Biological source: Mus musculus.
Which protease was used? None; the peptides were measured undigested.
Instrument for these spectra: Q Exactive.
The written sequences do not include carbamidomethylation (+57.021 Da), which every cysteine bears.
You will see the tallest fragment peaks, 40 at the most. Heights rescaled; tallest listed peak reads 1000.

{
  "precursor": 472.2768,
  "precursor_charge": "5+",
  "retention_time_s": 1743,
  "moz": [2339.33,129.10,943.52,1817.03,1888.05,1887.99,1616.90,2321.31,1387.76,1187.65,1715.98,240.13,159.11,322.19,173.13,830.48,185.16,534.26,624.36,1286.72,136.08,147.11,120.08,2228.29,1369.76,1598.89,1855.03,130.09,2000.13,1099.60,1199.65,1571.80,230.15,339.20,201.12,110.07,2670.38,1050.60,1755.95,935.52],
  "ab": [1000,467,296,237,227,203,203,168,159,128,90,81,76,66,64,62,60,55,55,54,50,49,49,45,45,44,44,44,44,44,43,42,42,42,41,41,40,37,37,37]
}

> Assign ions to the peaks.
147.11 -> y1; 173.13 -> y3(2+); 830.48 -> y8; 1187.65 -> y12; 1286.72 -> y13; 1387.76 -> y14; 1616.90 -> y16; 1715.98 -> y17; 1817.03 -> y18; 1888.05 -> y19; 1050.60 -> y21(2+); 2228.29 -> y22; 1755.95 -> b18; 129.10 -> y1-H2O; 130.09 -> y1-NH3; 1369.76 -> y14-H2O; 1598.89 -> y16-H2O; 935.52 -> y19-H2O(2+); 240.13 -> b2-H2O; 339.20 -> b3-H2O; 624.36 -> b6-H2O; 230.15 -> a2

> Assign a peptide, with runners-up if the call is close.
EKVLATVTKTVGGDKNGGTRVVK (confident)